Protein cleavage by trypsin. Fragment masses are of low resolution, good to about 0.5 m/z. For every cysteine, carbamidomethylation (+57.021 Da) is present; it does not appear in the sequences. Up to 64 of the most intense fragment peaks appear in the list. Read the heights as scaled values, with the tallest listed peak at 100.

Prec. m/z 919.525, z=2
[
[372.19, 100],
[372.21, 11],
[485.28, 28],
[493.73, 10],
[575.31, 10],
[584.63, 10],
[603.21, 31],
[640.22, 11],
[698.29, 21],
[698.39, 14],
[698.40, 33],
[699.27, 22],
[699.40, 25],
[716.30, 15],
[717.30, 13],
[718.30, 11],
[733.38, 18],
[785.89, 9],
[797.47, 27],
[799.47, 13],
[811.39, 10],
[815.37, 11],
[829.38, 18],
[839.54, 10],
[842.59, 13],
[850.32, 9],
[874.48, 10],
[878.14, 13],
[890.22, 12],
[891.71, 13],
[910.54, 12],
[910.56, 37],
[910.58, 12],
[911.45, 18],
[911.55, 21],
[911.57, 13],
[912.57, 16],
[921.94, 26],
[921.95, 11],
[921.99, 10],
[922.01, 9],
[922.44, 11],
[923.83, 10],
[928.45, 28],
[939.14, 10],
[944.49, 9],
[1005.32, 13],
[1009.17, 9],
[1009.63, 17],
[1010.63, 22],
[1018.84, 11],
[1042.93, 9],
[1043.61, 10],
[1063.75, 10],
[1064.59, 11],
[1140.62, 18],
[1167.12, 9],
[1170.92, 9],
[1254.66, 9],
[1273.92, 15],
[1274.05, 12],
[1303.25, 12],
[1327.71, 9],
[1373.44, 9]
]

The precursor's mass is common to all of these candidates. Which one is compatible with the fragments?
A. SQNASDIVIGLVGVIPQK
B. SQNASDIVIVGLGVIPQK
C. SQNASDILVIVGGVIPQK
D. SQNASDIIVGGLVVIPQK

Which one? C, SQNASDILVIVGGVIPQK. Totals of matched b and y ions: 9 for A, 10 for B, 13 for C and 11 for D.

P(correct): 0.99
Peak identities: y3 (372.19), y4 (485.28), a6 (575.31), b6 (603.21), b7-H2O (698.29), y7 (698.40), b7 (716.30), y8 (797.47), b8-H2O (811.39), b8 (829.38), y9 (910.58), b9 (928.45), y10 (1009.63), b11 (1140.62), b13 (1254.66)